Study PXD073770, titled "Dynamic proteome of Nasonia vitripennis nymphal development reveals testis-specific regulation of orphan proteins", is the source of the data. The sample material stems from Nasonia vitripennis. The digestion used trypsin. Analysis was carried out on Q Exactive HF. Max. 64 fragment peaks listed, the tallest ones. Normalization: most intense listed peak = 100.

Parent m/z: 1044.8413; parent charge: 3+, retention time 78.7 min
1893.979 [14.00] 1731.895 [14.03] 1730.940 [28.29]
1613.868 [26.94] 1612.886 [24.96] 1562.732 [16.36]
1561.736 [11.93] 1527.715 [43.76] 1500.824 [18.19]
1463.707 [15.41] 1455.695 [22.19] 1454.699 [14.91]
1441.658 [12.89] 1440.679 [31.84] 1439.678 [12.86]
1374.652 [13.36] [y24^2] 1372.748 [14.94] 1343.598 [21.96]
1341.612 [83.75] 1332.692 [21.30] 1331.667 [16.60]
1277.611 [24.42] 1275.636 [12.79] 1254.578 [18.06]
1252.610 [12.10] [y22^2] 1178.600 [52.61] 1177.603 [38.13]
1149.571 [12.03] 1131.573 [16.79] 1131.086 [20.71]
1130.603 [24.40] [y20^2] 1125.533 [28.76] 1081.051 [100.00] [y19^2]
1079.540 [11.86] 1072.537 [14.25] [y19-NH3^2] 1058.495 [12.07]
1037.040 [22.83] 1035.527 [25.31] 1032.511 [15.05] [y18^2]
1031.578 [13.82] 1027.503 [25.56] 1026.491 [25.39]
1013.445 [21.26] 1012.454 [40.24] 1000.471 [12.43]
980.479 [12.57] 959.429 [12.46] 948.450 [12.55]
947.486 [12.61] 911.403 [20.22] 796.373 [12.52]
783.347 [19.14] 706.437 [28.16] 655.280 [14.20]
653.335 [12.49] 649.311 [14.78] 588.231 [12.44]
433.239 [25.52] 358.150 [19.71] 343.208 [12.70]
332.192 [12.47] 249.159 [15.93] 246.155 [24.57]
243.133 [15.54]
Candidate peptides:
1. AALEEDDEVPDLVENFDEASKEEVALKK, probability 0.60
Observed mass: 3131.502 Da